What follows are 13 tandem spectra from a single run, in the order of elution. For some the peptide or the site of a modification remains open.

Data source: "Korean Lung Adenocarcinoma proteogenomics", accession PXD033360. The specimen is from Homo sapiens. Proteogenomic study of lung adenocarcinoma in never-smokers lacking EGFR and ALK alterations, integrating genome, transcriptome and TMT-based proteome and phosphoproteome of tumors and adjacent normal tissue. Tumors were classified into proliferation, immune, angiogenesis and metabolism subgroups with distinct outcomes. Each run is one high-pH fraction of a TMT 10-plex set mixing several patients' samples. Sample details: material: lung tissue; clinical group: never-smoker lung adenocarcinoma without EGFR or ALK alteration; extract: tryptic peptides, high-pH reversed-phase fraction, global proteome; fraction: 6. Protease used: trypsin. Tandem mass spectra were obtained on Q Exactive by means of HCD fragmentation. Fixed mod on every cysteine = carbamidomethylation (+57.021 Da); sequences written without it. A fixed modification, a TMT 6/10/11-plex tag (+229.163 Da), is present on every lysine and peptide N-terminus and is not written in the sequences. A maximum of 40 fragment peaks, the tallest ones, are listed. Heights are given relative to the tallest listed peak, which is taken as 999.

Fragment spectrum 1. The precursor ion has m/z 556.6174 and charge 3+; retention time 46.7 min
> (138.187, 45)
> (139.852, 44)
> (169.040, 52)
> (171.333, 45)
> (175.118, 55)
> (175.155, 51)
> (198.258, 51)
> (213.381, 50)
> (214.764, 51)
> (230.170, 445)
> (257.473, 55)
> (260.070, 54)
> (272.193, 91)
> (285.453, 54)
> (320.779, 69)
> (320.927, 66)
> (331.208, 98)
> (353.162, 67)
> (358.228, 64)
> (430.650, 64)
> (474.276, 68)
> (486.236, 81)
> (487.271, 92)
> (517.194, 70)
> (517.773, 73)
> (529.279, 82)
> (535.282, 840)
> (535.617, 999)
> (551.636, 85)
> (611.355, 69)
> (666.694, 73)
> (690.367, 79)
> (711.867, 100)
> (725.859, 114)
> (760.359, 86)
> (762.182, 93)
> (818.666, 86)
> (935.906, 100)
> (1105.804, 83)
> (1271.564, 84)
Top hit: none found

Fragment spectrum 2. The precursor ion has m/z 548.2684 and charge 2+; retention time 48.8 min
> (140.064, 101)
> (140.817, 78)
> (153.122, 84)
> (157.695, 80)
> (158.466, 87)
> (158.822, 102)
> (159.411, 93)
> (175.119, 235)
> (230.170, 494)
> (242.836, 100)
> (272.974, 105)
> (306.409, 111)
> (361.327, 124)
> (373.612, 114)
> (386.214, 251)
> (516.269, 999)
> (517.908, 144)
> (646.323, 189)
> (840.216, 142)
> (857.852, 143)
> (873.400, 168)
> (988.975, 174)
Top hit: unassigned

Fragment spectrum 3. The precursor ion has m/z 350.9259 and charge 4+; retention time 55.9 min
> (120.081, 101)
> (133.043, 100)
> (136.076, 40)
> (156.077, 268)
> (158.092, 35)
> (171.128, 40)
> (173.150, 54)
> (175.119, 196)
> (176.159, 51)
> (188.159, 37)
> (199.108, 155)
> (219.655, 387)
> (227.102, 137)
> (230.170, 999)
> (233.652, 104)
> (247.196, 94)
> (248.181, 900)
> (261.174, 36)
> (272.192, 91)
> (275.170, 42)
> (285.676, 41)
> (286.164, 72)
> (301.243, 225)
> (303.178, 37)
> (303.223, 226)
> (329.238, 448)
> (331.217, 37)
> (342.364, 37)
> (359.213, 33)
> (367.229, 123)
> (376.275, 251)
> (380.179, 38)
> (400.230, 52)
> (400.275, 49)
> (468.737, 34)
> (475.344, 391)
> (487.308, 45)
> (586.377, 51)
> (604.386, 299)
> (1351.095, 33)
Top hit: no reliable match

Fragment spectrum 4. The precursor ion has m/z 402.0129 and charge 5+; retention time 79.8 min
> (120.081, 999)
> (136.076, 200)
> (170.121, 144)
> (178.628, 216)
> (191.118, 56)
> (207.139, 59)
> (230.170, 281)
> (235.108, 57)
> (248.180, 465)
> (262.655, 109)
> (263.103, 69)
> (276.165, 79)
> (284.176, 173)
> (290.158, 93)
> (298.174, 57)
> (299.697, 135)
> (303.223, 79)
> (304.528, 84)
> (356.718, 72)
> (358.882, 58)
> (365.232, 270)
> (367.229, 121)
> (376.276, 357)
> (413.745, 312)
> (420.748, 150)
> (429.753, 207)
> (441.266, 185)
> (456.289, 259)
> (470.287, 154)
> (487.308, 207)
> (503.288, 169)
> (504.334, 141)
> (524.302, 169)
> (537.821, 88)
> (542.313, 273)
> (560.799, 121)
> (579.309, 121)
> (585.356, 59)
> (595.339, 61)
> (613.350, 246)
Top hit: unassigned

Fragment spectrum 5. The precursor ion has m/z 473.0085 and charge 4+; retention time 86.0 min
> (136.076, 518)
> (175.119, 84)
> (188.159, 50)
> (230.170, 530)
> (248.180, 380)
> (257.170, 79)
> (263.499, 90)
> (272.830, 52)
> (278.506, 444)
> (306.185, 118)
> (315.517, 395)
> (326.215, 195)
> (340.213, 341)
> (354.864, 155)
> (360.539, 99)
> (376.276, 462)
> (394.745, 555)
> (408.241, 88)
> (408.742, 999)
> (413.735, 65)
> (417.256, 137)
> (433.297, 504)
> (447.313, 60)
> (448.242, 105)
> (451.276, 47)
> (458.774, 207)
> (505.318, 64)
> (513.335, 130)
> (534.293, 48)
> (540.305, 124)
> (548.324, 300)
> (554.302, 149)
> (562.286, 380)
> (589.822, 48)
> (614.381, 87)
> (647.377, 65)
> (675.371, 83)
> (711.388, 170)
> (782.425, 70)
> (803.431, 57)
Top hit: none found

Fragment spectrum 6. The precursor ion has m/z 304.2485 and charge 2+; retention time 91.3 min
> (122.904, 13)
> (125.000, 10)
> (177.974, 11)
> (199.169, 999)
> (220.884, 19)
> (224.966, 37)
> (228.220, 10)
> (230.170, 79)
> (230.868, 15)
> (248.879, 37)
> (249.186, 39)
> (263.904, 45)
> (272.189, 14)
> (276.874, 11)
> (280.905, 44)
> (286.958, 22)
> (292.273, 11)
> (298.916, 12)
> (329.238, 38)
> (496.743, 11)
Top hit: not identified

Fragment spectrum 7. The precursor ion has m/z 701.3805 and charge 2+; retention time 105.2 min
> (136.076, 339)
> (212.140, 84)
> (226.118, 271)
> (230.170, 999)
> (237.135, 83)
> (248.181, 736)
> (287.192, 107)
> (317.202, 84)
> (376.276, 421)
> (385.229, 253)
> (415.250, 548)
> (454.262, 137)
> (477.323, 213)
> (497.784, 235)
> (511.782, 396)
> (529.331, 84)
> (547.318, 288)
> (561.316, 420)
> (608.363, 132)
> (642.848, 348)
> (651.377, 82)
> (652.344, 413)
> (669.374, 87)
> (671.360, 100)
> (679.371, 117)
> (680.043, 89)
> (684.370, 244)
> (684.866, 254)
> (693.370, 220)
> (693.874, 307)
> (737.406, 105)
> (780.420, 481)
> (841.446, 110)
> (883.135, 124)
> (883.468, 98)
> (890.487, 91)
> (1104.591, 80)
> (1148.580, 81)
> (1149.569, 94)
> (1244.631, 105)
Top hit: not identified

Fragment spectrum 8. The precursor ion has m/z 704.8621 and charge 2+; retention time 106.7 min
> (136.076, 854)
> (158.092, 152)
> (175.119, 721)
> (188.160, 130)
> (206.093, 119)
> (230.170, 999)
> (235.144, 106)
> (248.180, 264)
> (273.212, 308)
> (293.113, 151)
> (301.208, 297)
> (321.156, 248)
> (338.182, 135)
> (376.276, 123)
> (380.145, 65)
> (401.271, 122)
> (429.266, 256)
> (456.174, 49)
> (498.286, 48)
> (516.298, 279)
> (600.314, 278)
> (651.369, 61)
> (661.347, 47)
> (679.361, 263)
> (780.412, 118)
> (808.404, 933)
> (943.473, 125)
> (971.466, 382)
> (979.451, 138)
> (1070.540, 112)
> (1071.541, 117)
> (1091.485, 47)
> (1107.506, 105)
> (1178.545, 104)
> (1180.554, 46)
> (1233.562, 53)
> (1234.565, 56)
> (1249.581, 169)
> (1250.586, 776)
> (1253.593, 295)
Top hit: unassigned

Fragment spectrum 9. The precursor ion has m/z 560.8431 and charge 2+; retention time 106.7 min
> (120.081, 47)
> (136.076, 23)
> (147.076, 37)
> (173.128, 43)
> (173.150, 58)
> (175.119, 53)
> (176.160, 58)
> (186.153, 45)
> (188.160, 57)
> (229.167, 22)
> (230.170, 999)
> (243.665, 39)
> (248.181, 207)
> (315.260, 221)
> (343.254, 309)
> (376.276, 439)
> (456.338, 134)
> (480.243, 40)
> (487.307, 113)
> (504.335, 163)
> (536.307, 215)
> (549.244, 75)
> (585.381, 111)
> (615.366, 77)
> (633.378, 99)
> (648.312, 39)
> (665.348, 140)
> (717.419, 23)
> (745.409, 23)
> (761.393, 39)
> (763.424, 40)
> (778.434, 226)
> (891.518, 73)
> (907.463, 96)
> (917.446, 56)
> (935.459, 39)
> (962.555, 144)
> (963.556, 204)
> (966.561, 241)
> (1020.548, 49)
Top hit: not identified

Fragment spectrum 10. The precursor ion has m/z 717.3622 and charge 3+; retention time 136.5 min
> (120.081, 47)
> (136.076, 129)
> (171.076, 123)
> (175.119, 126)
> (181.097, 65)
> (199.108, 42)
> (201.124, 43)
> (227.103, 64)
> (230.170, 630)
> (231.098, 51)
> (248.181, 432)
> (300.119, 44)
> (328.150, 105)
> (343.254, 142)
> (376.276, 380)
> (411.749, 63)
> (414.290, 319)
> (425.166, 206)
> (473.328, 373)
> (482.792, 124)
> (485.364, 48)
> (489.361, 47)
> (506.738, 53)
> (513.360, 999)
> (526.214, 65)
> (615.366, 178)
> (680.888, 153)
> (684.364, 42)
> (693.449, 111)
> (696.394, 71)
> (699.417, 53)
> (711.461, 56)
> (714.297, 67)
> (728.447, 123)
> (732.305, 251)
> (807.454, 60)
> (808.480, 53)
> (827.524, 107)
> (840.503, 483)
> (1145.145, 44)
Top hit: unidentified

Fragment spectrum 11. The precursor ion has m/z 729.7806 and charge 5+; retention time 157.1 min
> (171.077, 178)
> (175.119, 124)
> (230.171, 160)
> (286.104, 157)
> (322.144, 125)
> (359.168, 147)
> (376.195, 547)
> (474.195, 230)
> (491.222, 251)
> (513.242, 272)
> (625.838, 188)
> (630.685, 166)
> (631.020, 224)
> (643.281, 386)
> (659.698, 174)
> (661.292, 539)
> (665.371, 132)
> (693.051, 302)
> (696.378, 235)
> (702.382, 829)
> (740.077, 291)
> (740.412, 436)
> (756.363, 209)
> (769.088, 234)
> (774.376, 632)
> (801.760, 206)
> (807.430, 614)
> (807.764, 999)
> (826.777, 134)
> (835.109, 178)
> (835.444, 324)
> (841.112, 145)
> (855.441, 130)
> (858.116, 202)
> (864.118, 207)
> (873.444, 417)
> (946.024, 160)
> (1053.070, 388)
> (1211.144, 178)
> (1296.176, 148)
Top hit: none found

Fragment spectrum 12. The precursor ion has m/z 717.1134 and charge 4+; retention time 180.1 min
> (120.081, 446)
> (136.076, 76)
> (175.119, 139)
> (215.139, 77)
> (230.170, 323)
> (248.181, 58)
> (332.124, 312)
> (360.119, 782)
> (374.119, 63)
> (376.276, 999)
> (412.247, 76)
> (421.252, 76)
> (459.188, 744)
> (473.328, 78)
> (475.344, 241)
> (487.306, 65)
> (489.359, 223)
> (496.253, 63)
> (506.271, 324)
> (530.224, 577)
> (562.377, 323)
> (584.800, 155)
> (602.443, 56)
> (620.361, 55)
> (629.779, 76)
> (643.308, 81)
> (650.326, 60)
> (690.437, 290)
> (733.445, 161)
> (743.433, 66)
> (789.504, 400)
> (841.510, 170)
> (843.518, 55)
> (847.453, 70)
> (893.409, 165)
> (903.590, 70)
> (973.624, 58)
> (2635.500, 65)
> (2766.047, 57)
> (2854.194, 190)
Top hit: none found

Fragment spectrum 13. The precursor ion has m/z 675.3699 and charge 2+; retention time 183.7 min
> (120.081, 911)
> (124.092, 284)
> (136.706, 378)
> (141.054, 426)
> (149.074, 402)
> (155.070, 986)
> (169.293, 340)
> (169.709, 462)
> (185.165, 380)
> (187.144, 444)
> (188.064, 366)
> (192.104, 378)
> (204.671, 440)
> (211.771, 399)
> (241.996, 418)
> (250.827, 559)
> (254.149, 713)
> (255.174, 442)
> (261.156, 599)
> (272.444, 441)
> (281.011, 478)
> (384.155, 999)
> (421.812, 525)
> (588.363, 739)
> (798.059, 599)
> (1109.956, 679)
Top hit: no reliable match